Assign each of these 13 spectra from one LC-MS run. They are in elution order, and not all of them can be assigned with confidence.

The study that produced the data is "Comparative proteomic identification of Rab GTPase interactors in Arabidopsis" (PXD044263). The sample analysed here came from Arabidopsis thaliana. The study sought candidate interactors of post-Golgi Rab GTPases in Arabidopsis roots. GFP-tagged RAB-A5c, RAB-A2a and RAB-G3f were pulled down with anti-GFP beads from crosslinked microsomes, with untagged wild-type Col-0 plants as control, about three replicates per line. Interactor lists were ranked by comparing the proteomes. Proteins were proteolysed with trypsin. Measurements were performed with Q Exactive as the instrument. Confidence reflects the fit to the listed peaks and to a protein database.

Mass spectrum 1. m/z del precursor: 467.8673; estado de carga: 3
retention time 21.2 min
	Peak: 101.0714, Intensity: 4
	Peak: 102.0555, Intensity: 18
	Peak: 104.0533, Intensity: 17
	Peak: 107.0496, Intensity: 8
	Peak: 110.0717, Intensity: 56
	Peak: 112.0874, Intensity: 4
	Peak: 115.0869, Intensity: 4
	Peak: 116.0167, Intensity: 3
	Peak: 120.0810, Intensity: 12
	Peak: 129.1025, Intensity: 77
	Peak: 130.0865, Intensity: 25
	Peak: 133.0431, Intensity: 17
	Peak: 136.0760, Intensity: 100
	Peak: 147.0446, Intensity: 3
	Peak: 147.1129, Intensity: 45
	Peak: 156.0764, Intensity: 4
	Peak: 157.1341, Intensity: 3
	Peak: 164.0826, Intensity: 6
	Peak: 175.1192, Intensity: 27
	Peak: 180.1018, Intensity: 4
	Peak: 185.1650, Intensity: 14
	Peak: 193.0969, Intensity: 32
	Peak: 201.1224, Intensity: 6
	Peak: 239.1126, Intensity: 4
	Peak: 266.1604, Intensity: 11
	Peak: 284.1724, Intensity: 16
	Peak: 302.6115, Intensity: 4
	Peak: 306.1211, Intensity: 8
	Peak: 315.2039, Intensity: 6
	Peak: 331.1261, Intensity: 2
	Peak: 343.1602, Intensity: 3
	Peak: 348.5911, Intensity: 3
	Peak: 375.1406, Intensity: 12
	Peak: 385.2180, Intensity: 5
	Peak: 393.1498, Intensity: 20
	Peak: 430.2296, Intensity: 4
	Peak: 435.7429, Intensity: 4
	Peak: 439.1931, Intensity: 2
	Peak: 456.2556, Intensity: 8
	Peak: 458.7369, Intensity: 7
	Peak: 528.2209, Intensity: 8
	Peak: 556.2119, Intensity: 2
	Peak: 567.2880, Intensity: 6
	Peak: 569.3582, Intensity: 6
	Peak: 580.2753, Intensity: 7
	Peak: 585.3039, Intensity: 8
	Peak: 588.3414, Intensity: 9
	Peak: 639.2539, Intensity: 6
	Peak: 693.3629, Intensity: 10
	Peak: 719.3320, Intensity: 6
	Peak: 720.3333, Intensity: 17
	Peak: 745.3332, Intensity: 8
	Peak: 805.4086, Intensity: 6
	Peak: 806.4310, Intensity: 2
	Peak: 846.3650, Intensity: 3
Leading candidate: no reliable match
Measured neutral mass: 1400.580 Da

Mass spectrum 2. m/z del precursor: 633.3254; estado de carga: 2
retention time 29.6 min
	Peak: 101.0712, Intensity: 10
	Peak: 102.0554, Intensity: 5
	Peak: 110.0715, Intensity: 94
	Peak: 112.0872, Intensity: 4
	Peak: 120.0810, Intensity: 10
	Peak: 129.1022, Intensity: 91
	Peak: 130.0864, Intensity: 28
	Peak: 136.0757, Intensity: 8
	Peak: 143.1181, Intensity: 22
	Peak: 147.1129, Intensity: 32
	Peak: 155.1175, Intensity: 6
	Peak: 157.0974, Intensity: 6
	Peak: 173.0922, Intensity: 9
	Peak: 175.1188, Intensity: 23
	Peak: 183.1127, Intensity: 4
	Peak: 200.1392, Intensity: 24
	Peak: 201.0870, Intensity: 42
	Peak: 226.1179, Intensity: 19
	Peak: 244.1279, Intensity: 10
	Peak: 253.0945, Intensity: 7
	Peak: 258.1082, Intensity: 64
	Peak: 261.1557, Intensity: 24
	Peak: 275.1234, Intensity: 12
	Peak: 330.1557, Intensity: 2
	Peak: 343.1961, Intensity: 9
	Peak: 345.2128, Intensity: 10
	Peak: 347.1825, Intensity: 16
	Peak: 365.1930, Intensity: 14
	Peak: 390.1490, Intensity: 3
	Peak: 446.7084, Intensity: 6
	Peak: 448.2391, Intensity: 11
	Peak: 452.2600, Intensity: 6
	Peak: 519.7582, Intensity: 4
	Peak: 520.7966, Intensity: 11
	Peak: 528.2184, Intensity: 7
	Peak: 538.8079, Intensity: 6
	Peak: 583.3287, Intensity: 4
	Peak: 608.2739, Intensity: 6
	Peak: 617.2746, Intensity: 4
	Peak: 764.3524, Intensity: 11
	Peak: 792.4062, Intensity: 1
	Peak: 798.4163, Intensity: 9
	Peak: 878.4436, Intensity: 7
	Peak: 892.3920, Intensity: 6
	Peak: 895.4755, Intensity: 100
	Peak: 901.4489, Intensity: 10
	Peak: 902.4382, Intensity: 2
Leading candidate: NIHHDFQLNK, probability 90%
Cleavages seen: 7 of 9 | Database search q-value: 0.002 | Measured neutral mass: 1264.636 Da
Marked peaks:
ion	m/z
imm Q	101.0712
imm H	110.0715
imm F	120.0810
y1-H2O	129.1022
y1-NH3	130.0864
y1	147.1129
a2	200.1392
y2-NH3	244.1279
y2	261.1557
b3-H2O	347.1825
b3	365.1930
HHD internal	390.1490
b7++	446.7084
y8++	519.7582
HDFQ internal	528.2184
b5	617.2746
b6	764.3524
b7	892.3920
y7	901.4489

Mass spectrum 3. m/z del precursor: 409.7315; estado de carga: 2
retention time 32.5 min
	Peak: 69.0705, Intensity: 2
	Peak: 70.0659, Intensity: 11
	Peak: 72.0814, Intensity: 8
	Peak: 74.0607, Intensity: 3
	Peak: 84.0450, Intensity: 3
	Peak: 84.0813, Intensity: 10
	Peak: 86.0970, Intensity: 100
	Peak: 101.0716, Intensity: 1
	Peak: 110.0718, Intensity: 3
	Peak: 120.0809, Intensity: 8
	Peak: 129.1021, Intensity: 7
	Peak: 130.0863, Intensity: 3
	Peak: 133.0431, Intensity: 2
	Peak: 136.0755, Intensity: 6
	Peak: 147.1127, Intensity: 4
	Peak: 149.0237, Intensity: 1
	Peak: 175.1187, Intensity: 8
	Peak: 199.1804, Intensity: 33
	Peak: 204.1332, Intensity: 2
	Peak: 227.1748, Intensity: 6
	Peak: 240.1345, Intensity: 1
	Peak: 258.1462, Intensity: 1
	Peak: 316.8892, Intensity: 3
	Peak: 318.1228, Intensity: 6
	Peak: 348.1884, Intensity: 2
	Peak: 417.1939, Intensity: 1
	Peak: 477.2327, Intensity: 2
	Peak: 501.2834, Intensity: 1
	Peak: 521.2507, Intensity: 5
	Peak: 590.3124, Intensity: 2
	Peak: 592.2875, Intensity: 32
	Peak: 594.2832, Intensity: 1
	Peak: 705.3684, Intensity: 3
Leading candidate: LIASVC(+57.02)R, probability 70%
Measured neutral mass: 817.448 Da
Marked peaks:
ion	m/z
imm V	72.0814
imm L/I	86.0970
imm C(cam)	133.0431
y1	175.1187
a2	199.1804
b2	227.1748
ASV-H2O internal	240.1345
ASV internal	258.1462
y2-NH3	318.1228
y3-NH3	417.1939
y4	521.2507
y5	592.2875
y6	705.3684

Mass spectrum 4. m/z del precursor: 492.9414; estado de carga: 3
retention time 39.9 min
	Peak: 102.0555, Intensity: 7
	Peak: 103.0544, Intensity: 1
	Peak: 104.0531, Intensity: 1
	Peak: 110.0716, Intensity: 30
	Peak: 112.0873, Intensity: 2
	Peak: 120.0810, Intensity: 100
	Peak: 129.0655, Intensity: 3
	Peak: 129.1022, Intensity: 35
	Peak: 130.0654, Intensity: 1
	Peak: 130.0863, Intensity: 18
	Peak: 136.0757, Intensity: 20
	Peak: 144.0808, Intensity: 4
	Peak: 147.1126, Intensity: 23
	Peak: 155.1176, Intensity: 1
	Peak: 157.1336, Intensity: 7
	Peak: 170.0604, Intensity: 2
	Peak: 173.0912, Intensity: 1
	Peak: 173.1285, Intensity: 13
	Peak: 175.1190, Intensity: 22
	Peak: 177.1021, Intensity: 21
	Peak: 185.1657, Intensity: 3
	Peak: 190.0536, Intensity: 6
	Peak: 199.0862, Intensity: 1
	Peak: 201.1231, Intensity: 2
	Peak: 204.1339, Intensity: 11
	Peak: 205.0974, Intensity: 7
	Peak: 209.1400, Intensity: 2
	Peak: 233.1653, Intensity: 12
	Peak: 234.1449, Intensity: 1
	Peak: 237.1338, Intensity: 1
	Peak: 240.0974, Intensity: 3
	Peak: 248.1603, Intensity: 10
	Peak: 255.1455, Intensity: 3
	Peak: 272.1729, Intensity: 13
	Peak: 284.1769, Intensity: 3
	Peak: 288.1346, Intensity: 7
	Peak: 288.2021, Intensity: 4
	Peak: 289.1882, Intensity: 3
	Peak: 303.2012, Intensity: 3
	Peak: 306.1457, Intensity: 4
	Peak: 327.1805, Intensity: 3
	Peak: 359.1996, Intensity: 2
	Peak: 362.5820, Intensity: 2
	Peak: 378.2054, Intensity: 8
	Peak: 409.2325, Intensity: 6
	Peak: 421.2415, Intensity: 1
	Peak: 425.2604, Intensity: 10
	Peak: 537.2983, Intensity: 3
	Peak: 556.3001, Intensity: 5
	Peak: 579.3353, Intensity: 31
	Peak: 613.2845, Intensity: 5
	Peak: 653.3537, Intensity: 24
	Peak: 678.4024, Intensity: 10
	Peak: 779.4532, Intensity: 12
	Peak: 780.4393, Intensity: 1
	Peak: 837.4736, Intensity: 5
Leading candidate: no peptide assigned
Measured neutral mass: 1475.802 Da
Seems to contain ions of: GFTVGLHPR (2+, m/z 492.27): y1 175.1190, b2 205.0974, y2 272.1729, b3 306.1457, y3 409.2325, y5 579.3353, y6 678.4024, y7 779.4532

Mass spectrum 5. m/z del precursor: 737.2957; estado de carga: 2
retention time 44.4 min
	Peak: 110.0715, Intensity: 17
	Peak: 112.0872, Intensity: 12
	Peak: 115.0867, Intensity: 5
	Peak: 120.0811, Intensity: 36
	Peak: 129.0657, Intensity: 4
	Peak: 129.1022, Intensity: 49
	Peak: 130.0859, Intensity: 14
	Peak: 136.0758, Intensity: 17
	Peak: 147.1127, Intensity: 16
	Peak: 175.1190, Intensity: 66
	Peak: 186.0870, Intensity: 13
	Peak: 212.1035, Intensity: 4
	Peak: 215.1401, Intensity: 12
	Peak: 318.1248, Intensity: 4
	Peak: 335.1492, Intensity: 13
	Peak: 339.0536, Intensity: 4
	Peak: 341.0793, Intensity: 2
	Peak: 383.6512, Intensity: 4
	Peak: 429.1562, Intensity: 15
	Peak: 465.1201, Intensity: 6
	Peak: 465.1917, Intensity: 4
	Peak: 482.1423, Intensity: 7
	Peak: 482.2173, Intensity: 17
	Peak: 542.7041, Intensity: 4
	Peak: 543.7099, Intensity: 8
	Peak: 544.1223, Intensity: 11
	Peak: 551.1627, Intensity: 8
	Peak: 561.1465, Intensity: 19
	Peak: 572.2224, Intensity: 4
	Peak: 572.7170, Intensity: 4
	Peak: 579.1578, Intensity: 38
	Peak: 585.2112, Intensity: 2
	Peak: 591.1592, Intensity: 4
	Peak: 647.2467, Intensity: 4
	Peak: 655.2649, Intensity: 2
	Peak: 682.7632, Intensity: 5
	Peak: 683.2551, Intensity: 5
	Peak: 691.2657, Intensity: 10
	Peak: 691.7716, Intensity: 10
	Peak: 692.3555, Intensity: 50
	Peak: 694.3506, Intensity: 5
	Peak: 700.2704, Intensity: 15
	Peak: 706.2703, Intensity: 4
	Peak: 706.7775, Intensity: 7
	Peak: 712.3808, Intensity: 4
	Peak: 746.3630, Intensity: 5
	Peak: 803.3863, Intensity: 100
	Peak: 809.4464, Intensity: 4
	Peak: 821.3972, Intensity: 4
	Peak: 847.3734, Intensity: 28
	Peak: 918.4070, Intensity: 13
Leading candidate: unidentified
Measured neutral mass: 1472.577 Da

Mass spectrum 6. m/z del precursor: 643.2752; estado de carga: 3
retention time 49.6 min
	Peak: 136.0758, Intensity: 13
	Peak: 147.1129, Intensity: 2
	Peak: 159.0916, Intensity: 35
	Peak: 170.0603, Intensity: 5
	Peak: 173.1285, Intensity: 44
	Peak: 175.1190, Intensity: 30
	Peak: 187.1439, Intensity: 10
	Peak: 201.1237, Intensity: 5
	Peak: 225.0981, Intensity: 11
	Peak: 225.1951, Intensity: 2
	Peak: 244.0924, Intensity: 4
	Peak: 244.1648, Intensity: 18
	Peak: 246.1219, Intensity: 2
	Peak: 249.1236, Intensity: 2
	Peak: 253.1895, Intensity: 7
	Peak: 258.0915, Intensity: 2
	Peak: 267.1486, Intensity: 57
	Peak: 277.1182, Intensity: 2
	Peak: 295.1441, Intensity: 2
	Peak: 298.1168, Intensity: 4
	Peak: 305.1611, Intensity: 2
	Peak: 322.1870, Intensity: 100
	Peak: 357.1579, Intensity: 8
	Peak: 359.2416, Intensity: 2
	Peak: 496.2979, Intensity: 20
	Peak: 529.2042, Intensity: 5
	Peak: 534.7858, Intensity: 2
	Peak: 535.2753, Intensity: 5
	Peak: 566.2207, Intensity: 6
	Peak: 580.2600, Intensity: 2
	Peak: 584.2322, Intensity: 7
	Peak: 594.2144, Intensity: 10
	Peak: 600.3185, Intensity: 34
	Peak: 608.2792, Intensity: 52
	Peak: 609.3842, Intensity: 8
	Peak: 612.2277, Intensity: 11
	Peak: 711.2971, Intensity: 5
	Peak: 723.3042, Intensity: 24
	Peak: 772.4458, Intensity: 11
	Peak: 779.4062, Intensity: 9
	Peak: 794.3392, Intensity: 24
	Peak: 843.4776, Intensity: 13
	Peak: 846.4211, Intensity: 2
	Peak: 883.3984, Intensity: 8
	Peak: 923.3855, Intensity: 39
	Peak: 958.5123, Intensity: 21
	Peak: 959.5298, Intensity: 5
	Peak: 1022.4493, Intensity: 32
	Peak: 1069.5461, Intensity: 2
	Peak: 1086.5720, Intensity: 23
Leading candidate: none found
Measured neutral mass: 1926.804 Da

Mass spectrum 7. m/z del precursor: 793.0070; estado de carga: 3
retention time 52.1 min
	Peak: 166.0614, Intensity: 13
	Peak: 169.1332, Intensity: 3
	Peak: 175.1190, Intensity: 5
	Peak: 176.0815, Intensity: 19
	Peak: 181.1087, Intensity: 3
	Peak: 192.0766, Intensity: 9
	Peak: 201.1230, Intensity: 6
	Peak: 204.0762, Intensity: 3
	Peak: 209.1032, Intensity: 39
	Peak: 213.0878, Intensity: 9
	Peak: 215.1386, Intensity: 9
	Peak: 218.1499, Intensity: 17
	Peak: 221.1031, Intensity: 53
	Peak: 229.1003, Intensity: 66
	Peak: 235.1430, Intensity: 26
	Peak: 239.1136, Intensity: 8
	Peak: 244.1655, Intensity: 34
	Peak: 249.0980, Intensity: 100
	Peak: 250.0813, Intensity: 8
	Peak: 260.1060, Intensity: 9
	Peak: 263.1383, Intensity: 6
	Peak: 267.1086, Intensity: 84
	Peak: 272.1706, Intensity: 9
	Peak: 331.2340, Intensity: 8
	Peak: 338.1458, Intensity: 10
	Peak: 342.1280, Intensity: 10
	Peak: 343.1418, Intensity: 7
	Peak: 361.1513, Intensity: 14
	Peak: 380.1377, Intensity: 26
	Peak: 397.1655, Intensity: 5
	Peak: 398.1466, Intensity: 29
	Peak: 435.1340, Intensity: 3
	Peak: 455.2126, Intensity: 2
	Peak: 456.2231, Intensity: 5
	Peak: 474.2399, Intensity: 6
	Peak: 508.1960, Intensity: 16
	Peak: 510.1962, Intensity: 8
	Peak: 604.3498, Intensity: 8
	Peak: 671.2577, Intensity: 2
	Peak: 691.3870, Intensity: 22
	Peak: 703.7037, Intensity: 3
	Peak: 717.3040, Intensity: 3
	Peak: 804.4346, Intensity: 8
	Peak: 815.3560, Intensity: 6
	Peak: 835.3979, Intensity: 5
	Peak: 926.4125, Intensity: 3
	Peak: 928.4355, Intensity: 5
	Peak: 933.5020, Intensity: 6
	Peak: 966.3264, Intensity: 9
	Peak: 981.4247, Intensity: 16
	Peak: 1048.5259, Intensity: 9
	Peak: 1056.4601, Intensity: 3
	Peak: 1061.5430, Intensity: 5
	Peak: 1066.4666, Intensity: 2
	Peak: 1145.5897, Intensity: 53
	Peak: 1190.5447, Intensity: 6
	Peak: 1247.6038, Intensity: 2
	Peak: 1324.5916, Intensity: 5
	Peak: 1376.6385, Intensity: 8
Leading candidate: no peptide assigned
Measured neutral mass: 2375.999 Da

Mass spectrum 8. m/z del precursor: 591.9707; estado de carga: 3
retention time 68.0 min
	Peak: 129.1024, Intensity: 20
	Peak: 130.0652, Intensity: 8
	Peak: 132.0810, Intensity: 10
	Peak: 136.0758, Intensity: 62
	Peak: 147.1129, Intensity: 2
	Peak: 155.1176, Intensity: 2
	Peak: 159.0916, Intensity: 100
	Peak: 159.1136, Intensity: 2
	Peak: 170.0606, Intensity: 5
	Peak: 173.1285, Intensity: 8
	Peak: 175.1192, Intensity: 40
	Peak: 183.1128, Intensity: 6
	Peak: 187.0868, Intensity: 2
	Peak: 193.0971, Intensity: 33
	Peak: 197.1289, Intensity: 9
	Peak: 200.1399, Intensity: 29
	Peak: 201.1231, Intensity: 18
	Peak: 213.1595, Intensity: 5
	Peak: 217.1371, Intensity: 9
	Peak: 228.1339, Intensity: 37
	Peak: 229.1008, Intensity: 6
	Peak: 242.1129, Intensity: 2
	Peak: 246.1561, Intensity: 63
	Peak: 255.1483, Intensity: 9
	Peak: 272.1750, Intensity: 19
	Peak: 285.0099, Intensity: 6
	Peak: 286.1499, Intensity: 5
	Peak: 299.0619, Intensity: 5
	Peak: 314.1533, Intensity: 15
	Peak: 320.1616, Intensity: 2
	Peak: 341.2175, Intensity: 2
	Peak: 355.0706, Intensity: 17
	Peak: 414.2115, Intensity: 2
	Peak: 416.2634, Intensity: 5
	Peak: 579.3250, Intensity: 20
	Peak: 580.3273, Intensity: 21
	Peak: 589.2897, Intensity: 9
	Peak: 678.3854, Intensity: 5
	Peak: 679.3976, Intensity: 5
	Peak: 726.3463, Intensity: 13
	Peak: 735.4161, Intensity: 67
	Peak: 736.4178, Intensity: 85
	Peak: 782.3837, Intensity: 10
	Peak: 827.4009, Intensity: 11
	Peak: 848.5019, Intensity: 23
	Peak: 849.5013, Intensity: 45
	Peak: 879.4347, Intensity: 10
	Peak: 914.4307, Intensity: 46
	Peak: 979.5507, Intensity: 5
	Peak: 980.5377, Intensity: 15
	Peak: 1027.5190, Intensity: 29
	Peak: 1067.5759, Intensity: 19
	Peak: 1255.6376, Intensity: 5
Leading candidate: GYWINIISTHEVDAR, probability 90%
Cleavages seen: 7 of 14 | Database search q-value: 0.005 | Measured neutral mass: 1772.890 Da
Marked peaks:
ion	m/z
imm Y	136.0758
imm W	159.0916
IS-CO internal	173.1285
y1	175.1192
IS-H2O internal	183.1128
a2	193.0971
IN-CO internal	200.1399
IS internal	201.1231
IN internal	228.1339
y2	246.1561
y5-H2O++	286.1499
INI internal	341.2175
WIN internal	414.2115
y5	589.2897
y6	726.3463
y7	827.4009
y8	914.4307
y9	1027.5190

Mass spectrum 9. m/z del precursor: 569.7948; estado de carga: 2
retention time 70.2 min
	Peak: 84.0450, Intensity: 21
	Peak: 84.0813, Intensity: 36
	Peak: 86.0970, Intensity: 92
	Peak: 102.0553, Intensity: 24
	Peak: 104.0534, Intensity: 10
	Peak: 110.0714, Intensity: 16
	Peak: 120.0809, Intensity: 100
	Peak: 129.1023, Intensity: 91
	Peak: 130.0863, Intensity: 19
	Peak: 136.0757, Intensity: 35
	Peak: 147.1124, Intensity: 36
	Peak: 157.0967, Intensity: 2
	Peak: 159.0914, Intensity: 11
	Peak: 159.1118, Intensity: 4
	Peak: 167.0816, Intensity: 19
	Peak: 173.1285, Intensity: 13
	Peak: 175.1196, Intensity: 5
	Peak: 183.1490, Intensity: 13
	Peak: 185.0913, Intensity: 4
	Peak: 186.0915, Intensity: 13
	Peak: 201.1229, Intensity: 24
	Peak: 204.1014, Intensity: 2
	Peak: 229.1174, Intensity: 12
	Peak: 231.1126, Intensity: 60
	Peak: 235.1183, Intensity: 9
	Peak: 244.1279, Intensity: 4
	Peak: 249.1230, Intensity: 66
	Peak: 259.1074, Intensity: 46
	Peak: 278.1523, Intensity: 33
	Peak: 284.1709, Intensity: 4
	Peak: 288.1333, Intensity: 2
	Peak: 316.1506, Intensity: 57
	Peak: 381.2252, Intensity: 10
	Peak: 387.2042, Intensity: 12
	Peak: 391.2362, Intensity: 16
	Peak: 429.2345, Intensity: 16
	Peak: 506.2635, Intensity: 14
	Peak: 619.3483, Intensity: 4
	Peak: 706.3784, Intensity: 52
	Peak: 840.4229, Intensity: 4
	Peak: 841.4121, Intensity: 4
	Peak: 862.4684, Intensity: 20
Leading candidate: EFGVSLDLMK, probability 99%
Cleavages seen: 7 of 9 | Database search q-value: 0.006 | Measured neutral mass: 1137.575 Da
Marked peaks:
ion	m/z
imm E-H2O	84.0450
imm K-NH3	84.0813
imm L/I	86.0970
a1	102.0553
imm M	104.0534
imm F	120.0809
y1-H2O	129.1023
y1-NH3	130.0863
y1	147.1124
GV internal	157.0967
SL-CO internal	173.1285
SL internal	201.1229
LD internal	229.1174
GVS internal	244.1279
a2	249.1230
b2-H2O	259.1074
y2	278.1523
SLD internal	316.1506
y3	391.2362
SLDL internal	429.2345
y4	506.2635
y5	619.3483
y6	706.3784
y8	862.4684

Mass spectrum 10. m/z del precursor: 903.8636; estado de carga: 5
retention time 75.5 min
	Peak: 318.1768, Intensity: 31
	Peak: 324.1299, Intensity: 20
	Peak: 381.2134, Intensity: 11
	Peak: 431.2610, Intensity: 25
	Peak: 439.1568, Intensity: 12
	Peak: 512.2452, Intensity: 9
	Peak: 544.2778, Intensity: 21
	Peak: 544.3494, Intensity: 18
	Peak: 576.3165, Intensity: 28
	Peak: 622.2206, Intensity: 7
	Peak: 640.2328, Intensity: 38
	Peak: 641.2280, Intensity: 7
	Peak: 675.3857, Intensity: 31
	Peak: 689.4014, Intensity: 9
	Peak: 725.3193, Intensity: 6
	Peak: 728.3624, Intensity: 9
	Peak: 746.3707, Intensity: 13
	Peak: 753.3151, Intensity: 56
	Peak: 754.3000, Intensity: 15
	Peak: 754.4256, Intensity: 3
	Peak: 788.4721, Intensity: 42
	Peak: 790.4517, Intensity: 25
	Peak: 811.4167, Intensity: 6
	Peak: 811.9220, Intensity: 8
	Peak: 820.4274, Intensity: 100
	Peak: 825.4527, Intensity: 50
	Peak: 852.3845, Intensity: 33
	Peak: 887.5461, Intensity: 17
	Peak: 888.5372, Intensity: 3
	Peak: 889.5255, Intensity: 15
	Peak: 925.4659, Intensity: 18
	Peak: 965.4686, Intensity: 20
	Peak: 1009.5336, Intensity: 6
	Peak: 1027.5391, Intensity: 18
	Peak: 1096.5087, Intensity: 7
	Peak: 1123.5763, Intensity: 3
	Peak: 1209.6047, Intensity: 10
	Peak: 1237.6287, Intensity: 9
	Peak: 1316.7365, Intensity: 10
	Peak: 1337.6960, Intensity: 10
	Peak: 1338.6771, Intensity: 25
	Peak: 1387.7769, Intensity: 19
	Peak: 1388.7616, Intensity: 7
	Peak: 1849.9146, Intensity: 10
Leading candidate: unidentified
Measured neutral mass: 4514.282 Da

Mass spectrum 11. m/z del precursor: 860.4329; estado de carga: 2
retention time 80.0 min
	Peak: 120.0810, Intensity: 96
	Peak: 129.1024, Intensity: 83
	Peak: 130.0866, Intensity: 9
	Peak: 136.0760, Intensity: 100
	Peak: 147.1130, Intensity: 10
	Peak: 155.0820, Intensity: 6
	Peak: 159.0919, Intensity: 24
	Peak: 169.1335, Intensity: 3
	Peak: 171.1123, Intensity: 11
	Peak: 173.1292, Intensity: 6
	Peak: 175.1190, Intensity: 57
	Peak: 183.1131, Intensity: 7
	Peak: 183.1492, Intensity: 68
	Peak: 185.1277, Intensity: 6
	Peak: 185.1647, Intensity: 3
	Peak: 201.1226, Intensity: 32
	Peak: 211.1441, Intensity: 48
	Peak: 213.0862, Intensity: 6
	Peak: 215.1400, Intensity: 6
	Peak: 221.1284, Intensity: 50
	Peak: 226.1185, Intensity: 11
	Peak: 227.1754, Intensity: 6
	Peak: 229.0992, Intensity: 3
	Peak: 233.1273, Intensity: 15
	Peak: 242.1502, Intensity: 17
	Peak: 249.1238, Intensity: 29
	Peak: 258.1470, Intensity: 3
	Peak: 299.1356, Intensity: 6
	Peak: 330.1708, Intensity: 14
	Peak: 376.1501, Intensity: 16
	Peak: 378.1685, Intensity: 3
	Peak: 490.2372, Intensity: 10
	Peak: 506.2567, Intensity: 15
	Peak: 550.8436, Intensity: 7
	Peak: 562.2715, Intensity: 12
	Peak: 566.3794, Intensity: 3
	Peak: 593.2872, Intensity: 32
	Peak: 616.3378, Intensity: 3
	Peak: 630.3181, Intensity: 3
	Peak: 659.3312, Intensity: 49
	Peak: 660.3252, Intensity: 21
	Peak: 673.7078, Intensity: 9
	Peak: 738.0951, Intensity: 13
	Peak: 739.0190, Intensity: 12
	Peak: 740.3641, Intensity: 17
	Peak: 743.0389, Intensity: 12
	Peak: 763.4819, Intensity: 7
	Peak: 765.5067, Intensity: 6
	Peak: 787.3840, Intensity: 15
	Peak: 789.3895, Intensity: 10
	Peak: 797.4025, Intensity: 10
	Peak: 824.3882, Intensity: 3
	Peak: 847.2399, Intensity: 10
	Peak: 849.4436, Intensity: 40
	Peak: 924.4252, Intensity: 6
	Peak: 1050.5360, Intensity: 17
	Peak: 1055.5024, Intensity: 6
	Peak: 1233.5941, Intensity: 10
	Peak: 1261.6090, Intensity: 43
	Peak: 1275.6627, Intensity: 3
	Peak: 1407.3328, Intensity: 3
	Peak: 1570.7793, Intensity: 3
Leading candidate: TFPIFSSSLFSSQGSK, probability 85%
Cleavages seen: 6 of 15 | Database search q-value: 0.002 | Measured neutral mass: 1718.851 Da
Marked peaks:
ion	m/z
imm F	120.0810
y1-H2O	129.1024
y1-NH3	130.0866
y1	147.1130
a2	221.1284
b2	249.1238
y5	506.2567
y6	593.2872
y7	740.3641
y12	1261.6090

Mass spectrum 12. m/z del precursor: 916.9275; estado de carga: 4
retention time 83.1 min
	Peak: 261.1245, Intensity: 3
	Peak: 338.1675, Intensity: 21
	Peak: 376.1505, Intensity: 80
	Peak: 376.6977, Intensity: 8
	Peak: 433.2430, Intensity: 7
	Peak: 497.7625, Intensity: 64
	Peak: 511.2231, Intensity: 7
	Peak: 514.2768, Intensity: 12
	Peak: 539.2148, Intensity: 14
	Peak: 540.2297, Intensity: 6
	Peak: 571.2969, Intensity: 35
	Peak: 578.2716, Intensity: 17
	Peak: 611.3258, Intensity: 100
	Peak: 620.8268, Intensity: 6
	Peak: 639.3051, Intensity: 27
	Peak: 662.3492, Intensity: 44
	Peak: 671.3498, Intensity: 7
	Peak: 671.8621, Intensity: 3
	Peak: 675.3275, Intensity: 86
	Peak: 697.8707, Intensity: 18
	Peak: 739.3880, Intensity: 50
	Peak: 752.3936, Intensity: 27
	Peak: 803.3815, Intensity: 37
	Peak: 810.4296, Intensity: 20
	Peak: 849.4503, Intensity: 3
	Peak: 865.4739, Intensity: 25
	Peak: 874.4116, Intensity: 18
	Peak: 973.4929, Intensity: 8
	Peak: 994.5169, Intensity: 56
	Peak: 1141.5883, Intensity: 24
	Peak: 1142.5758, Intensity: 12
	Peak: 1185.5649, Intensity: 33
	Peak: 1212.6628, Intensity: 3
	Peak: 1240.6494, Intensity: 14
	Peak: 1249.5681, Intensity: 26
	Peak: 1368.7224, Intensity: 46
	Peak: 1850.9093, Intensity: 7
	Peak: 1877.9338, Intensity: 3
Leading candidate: unassigned
Measured neutral mass: 3663.681 Da

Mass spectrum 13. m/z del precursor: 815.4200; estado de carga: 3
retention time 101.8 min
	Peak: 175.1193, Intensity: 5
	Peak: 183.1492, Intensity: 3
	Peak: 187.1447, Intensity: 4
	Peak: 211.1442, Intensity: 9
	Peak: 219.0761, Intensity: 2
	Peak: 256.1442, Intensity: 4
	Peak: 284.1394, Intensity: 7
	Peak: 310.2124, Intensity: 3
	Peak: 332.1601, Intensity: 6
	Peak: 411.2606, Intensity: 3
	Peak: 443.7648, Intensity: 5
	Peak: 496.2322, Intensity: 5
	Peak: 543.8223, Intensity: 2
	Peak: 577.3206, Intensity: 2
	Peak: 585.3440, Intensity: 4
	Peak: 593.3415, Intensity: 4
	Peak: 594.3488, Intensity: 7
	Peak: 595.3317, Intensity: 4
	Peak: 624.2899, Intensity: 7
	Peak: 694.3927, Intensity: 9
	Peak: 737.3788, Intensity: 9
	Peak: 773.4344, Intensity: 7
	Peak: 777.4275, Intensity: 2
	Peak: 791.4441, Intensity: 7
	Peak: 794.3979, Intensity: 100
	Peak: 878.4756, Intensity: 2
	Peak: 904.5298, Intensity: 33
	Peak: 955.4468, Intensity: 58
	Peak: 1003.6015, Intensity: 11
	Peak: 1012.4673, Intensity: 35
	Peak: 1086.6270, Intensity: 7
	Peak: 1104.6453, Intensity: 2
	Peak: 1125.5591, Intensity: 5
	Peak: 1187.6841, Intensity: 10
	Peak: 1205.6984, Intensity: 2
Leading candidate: none found
Measured neutral mass: 2443.238 Da